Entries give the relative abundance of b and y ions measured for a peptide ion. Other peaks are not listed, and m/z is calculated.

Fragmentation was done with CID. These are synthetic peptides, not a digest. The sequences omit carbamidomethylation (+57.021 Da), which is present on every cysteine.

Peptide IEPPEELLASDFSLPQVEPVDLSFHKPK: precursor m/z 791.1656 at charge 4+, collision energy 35
1865.953 , 1 <b_17>; 1620.874 , 1 <y_14>; 1541.773 , 6 <b_14>; 1524.782 , 1 <y_27++>; 1523.822 , 2 <y_13>; 1508.271 , 1 <b_27++>
1428.689 , 12 <b_13>; 1411.734 , 26 <y_25++>; 1395.763 , 2 <y_12>; 1395.697 , 2 <b_25++>; 1341.657 , 3 <b_12>; 1298.687 , 1 <y_23++>
1296.695 , 2 <y_11>; 1234.165 , 1 <y_22++>; 1194.589 , 28 <b_11>; 1167.652 , 5 <y_10>; 1079.562 , 5 <b_10>; 1070.599 , 1 <y_9>
1005.850 , 1 <b_27+++>; 992.530 , 27 <b_9>; 973.499 , 1 <b_26+++>; 921.493 , 57 <b_8>; 909.141 , 2 <y_24+++>; 856.504 , 4 <y_7>
808.409 , 50 <b_7>; 743.420 , 2 <y_6>; 724.044 , 12 <y_19+++>; 698.385 , 13 <y_12++>; 695.325 , 21 <b_6>; 648.851 , 10 <y_11++>
607.668 , 1 <y_16+++>; 566.282 , 7 <b_5>; 540.963 , 100 <y_14+++>; 509.319 , 1 <y_4>; 508.612 , 5 <y_13+++>; 486.269 , 1 <y_8++>
437.239 , 2 <b_4>; 428.756 , 2 <y_7++>; 372.261 , 1 <y_3>; 372.214 , 1 <y_6++>; 357.538 , 1 <y_9+++>; 340.187 , 1 <b_3>
328.698 , 1 <y_5++>; 324.515 , 2 <y_8+++>; 286.173 , 1 <y_7+++>; 255.163 , 1 <y_4++>; 248.478 , 1 <y_6+++>; 244.166 , 3 <y_2>
243.134 , 10 <b_2>

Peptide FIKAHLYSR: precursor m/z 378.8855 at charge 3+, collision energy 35
874.489 , 1 <y_7>; 873.498 , 1 <b_7>; 746.394 , 4 <y_6>; 710.435 , 1 <b_6>; 675.357 , 3 <y_5>; 597.351 , 12 <b_5>
538.298 , 19 <y_4>; 494.290 , 18 <y_8++>; 437.748 , 100 <y_7++>; 425.214 , 30 <y_3>; 389.255 , 1 <b_3>; 373.701 , 1 <y_6++>
355.721 , 7 <b_6++>; 338.182 , 10 <y_5++>; 299.179 , 10 <b_5++>; 269.653 , 11 <y_4++>; 262.151 , 10 <y_2>; 261.160 , 8 <b_2>
213.111 , 1 <y_3++>; 195.131 , 1 <b_3++>; 175.119 , 1 <y_1>

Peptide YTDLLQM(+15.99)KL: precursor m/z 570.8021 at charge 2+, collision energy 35
1009.502 , 9 <b_8>; 977.534 , 12 <y_8>; 881.407 , 20 <b_7>; 876.486 , 100 <y_7>; 761.459 , 25 <y_6>; 734.372 , 15 <b_6>
648.375 , 65 <y_5>; 606.313 , 38 <b_5>; 535.291 , 55 <y_4>; 505.255 , 23 <b_8++>; 493.229 , 29 <b_4>; 489.270 , 8 <y_8++>
438.747 , 7 <y_7++>; 407.232 , 30 <y_3>; 381.233 , 4 <y_6++>; 380.145 , 31 <b_3>; 324.691 , 1 <y_5++>; 268.149 , 1 <y_4++>
265.118 , 28 <b_2>; 260.197 , 12 <y_2>

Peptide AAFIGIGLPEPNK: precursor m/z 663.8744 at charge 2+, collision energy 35
1255.704 , 1 <y_12>; 1184.667 , 1 <y_11>; 1180.636 , 4 <b_12>; 1066.593 , 1 <b_11>; 1037.599 , 10 <y_10>; 969.540 , 32 <b_10>
924.515 , 61 <y_9>; 867.493 , 18 <y_8>; 840.498 , 3 <b_9>; 754.409 , 85 <y_7>; 743.445 , 70 <b_8>; 697.388 , 27 <y_6>
630.361 , 21 <b_7>; 628.356 , 1 <y_12++>; 592.837 , 25 <y_11++>; 584.304 , 100 <y_5>; 573.340 , 47 <b_6>; 519.303 , 4 <y_10++>
487.251 , 3 <y_4>; 462.761 , 1 <y_9++>; 460.255 , 15 <b_5>; 434.250 , 1 <y_8++>; 403.234 , 11 <b_4>; 358.208 , 26 <y_3>
349.198 , 1 <y_6++>; 290.150 , 12 <b_3>; 261.156 , 2 <y_2>

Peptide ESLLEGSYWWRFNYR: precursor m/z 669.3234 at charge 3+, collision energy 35
1251.568 , 1 <b_10>; 1127.553 , 1 <y_7>; 1065.489 , 1 <b_9>; 941.474 , 1 <y_6>; 938.960 , 1 <y_14++>; 916.426 , 1 <b_14++>
895.444 , 5 <y_13++>; 879.409 , 1 <b_8>; 838.902 , 18 <y_12++>; 834.894 , 1 <b_13++>; 782.360 , 56 <y_11++>; 717.839 , 100 <y_10++>
716.346 , 1 <b_7>; 704.338 , 1 <b_11++>; 689.328 , 5 <y_9++>; 645.812 , 6 <y_8++>; 629.314 , 1 <b_6>; 599.294 , 1 <y_4>
572.293 , 2 <b_5>; 564.280 , 4 <y_7++>; 471.241 , 2 <y_6++>; 452.225 , 1 <y_3>; 443.250 , 1 <b_4>; 378.201 , 2 <y_5++>
338.182 , 1 <y_2>; 330.166 , 1 <b_3>; 300.150 , 1 <y_4++>; 217.082 , 1 <b_2>

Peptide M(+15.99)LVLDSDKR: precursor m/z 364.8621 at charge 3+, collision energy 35
832.452 , 1 <y_7>; 790.365 , 1 <b_7>; 733.384 , 1 <y_6>; 675.338 , 1 <b_6>; 620.300 , 6 <y_5>; 588.306 , 7 <b_5>
505.273 , 6 <y_4>; 473.279 , 22 <b_4>; 473.272 , 22 <y_8++>; 459.734 , 1 <b_8++>; 416.730 , 100 <y_7++>; 367.196 , 6 <y_6++>
360.195 , 1 <b_3>; 303.214 , 17 <y_2>; 261.127 , 14 <b_2>; 253.140 , 82 <y_4++>; 209.624 , 1 <y_3++>; 175.119 , 4 <y_1>
152.111 , 5 <y_2++>